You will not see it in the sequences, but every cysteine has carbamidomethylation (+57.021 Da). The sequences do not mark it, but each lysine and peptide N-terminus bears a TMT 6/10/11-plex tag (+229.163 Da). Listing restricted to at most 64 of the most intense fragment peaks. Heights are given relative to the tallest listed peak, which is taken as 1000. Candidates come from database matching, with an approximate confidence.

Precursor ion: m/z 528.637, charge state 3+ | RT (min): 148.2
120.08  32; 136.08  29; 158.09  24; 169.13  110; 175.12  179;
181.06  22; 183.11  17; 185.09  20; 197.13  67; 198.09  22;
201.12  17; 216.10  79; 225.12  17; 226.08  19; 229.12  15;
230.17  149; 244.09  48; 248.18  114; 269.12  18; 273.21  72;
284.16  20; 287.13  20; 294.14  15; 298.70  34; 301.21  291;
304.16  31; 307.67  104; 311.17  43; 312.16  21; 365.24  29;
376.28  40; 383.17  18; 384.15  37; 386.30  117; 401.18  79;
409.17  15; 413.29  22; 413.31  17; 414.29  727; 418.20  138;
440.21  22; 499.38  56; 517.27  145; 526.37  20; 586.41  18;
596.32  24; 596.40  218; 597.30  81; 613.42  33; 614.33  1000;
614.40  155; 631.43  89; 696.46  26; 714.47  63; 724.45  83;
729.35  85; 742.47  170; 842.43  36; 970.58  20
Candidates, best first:
1. AIISQLDPVNER (prob. 0.99)
PTMs: only the fixed ones; Elemental formula: C66[13C]4H119N18[15N]O22; Backbone bonds with an ion: 9 of 11; Taxon: Homo sapiens; Termini: one end was not made by the enzyme
Fragment assignments: {"158.09": "y1-NH3", "169.13": "internal PV-CO", "175.12": "y1", "183.11": "internal IS-H2O", "197.13": "internal PV", "198.09": "internal SQ-H2O", "201.12": "internal IS", "216.10": "internal SQ", "226.08": "internal NE-H2O", "229.12": "internal LD", "230.17": "tag ion", "244.09": "internal NE", "273.21": "a1", "287.13": "y2-NH3", "301.21": "b1", "304.16": "y2", "307.67": "y5 2+", "311.17": "internal PVN", "312.16": "internal DPV", "386.30": "a2", "401.18": "y3-NH3", "414.29": "b2", "418.20": "y3", "440.21": "internal PVNE", "499.38": "a3", "517.27": "y4", "596.32": "y5-H2O", "596.40": "b4-H2O", "597.30": "y5-NH3", "614.33": "y5", "714.47": "a5", "724.45": "b5-H2O", "729.35": "y6", "742.47": "b5", "842.43": "y7", "970.58": "b7"}

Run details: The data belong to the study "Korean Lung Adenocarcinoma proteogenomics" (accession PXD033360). Sampled organism(s): Homo sapiens. Experimental condition: material: lung tissue; clinical group: never-smoker lung adenocarcinoma without EGFR or ALK alteration; extract: tryptic peptides, high-pH reversed-phase fraction, global proteome; fraction: 22. Peptides were generated by digestion with trypsin. The fragmentation method was HCD, and the measurements were made on Q Exactive.